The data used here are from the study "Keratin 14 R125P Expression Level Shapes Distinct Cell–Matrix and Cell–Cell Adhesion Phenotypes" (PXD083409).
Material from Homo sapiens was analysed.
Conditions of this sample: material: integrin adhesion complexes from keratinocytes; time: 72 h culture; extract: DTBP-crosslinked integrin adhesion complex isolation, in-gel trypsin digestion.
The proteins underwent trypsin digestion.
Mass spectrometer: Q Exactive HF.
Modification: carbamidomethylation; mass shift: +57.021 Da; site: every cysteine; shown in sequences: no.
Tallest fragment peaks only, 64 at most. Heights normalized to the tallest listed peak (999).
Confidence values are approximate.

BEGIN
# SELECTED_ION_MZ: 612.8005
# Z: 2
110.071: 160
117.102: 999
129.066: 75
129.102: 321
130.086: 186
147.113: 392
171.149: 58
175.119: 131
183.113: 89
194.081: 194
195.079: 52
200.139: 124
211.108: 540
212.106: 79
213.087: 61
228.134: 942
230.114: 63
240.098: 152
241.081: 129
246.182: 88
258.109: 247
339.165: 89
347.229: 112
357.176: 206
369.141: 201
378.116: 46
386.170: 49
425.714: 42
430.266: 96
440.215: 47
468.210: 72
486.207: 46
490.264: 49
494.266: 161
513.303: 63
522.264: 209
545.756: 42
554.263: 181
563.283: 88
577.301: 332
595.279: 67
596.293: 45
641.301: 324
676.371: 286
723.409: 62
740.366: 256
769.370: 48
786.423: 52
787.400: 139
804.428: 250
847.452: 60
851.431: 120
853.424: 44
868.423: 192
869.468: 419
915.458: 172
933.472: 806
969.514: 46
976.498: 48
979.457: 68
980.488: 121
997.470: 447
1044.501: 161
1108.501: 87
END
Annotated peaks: 129.10 y1-H2O; 130.09 y1-NH3; 147.11 y1; 200.14 a2; 211.11 b2-NH3; 228.13 b2; 246.18 y2; 339.17 b3-H2O; 347.23 y3; 357.18 b3; 386.17 internal QEQ; 425.71 y7-H2O++; 430.27 y4-CH4SO; 468.21 b4-NH3; 494.27 y4; 554.26 y9-H2O++; 577.30 y5-CH4SO; 641.30 y5; 676.37 y6-CH4SO; 740.37 y6; 804.43 y7-CH4SO; 868.42 y7; 933.47 y8-CH4SO; 979.46 y8-H2O; 997.47 y8; 1108.50 y9-NH3
Likeliest peptide: VQEQVM(+15.99)M(+15.99)TVK
ID confidence: 99%
Not ruled out: none
Modified residues: oxidation on M6 and oxidation on M7
Calculated mass: 1223.5890 Da
Precursor error: -2.1 ppm
Protein match: Plakophilin-1 (PKP1, Q13835)
Species: Homo sapiens
Observed mass: 1223.586 Da